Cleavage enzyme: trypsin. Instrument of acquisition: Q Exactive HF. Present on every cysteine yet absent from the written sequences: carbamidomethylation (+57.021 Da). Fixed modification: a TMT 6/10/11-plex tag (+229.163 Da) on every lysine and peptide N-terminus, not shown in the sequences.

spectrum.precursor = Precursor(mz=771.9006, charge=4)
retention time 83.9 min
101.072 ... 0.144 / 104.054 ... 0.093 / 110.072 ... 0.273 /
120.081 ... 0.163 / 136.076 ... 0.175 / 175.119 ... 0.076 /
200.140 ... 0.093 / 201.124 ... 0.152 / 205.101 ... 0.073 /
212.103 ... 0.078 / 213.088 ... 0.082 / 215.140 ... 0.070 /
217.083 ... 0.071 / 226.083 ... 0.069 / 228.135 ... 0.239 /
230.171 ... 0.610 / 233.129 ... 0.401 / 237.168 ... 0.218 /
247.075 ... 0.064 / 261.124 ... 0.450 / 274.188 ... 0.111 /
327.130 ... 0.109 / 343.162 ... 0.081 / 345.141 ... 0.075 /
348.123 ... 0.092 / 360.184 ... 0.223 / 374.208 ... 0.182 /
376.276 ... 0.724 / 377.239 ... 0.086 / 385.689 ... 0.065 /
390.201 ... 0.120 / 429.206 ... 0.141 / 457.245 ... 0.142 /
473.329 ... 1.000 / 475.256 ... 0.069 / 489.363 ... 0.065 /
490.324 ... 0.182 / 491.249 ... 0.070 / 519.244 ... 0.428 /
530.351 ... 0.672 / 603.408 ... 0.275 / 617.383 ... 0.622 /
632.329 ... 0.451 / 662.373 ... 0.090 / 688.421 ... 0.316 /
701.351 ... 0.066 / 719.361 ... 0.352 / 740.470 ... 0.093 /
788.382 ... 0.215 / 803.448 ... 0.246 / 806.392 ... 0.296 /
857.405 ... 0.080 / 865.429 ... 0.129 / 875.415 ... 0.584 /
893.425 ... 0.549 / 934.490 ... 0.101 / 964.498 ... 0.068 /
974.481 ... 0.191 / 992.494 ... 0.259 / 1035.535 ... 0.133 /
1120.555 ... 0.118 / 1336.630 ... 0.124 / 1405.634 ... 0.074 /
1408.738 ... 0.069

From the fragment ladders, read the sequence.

Precursor at m/z 771.9006 and 4+, hence neutral mass 3083.573 Da.

y-ion series, C-terminus onward, starting at 19.018 (water plus a proton):
y1 376.276: +357.258 = K(+229.16)
y2 473.329: +97.053 = P
y3 530.351: +57.022 = G
y4 617.383: +87.032 = S
y5 688.421: +71.038 = A
y6 803.448: +115.027 = D
y7 934.490: +131.042 = M
y8 1035.535: +101.045 = T
y? 1408.738: +373.203 = a gap of unknown composition
From the final y ion to the whole peptide (MH+): 1675.84 = a gap of unknown composition

b series, read from the N-terminus, beginning at a proton (1.007):
b1 390.201: +389.194 = C(+57.02) with the terminal +229.16
b2 519.244: +129.043 = E
b3 632.329: +113.085 = L/I
b4 719.361: +87.032 = S
b5 806.392: +87.031 = S
b6 893.425: +87.033 = S
b7 992.494: +99.069 = V
b8 1120.555: +128.061 = Q
b10 1336.630: +216.075 = a gap (could be D + T, or E + S, in either order)

Given the precursor mass, the b ion at 1336.630 and the y ion at 1408.738 break bonds that are 340.22 apart: a gap of unknown composition

These steps get as far as CELSSSVQ[216.075][340.22][373.203]TMDASGPK, leaving the gaps open. Any L could be I.

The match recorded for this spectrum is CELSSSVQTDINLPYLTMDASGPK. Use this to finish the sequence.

Gap 216.075 -> TD (216.075)
Gap 340.22 -> INL (340.211)
Gap 373.203 -> PYL (373.200)
Whole peptide: calculated 3083.556 Da, measured 3083.573.

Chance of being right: 99%
Explained peaks:
- 376.276: y1
- 473.329: y2
- 237.168: y2(2+)
- 530.351: y3
- 617.383: y4
- 688.421: y5
- 803.448: y6
- 934.490: y7
- 1035.535: y8
- 1408.738: y11
- 390.201: b1
- 519.244: b2
- 632.329: b3
- 719.361: b4
- 806.392: b5
- 893.425: b6
- 992.494: b7
- 1120.555: b8
- 1336.630: b10
- 701.351: b4-H2O
- 788.382: b5-H2O
- 875.415: b6-H2O
- 974.481: b7-H2O
- 491.249: a2
- 865.429: a6
- 964.498: a7
- 200.140: VQ-CO internal
- 201.124: LS internal
- 215.140: LT internal
- 217.083: TD internal
- 228.135: VQ internal
- 233.129: PY-CO internal
- 247.075: MD internal
- 261.124: PY internal
- 327.130: QTD-H2O internal
- 343.162: DIN internal
- 345.141: QTD internal
- 348.123: TMD internal
- 374.208: LPY internal
- 475.256: PYLT internal
- 101.072: immonium Q
- 104.054: immonium M
- 136.076: immonium Y
- 230.171: whole tag